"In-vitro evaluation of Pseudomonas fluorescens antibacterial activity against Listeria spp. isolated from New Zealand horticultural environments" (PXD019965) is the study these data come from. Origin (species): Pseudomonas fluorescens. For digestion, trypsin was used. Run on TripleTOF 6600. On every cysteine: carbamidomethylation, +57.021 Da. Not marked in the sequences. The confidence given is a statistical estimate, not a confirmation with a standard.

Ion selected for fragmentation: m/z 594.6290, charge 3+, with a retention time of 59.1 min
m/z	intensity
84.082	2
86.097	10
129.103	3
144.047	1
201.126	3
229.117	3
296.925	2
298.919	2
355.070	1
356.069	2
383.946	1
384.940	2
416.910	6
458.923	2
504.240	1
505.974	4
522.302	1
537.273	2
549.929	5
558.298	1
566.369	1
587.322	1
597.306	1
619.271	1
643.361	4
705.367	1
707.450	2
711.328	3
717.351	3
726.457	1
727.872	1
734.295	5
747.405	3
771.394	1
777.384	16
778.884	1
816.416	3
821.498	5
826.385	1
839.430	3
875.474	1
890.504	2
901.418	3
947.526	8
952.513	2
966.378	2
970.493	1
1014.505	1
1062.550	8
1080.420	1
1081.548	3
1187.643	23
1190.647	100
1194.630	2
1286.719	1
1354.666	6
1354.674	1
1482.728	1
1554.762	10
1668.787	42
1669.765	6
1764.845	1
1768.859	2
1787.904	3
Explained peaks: 84.082 is imm K-NH3, 86.097 is imm L/I, 129.103 is y1-H2O, 201.126 is a2, 229.117 is b2, 711.328 is y7, 777.384 is y14++, 826.385 is y15-NH3++, 839.430 is y8, 952.513 is y9, 1081.548 is y10, 1194.630 is y11, 1354.666 is y12, 1482.728 is y13, 1668.787 is y15
Proposed peptide: IDAQCLEIKDAYASGK
Confidence in the match: 99%
PTMs: only the fixed ones
Elemental formula: C76H124N20O27S
Mass error: -0.8 ppm
Explained intensity: 29%
Organism: Pseudomonas fluorescens